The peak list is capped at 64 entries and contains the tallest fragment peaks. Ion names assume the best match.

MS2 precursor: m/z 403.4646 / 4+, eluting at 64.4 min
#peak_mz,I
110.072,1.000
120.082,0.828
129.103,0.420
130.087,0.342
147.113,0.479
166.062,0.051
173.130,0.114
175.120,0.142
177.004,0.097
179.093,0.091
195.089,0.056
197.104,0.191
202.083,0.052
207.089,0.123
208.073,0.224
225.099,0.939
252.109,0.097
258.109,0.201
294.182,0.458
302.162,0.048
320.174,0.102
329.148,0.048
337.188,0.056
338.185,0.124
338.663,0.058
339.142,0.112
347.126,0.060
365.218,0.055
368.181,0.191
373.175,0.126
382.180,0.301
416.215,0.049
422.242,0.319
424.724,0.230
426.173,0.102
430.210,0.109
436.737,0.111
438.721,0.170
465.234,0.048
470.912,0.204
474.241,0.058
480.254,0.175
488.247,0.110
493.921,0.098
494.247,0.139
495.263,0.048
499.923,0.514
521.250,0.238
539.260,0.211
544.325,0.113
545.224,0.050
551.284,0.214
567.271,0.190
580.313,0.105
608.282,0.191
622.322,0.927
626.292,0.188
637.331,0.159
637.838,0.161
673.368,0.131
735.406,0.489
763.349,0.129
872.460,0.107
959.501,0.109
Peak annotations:
147.11	y(1) +K
294.18	y(2) +F
365.22	y(3) +A
422.24	y(4) +G
551.28	y(5) +E
622.32	y(6) +A
735.41	y(7) +I
872.46	y(8) +H
436.74	y(8)^2
959.50	y(9) +S
480.25	y(9)^2
580.31	y(11)^2 +SI
637.33	y(12)^2 +N
470.91	y(13)^3 +H
499.92	y(14)^3 +S
338.19	b(3) +LSH
539.26	b(5) +NS
438.72	b(8)^2 +ISH
495.26	b(9)^2 +I
416.22	b(12)^3 +AEG
129.10	y(1)-H2O
130.09	y(1)-NH3
320.17	b(3)-H2O
521.25	b(5)-H2O
430.21	b(8)-NH3^2
173.13	a(2)
197.10	internal-SH-CO
202.08	internal-NS
207.09	internal-SH-H2O
225.10	internal-SH
252.11	internal-HN
258.11	internal-AEG
329.15	internal-AEGA
339.14	internal-SHN
426.17	internal-SHNS
110.07	imm H
120.08	imm F
637.84	y(12)^2 M+1
Best candidate: LSHNSISHIAEGAFK
Confidence: almost certain
Modifications: none | Calculated mass: 1609.8213 Da | Precursor error: +5.0 ppm | Explained intensity: 76% | Organism: Homo sapiens

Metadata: In terms of species, the sample is from Homo sapiens. The enzyme used for digestion was trypsin. Fragmentation | HCD.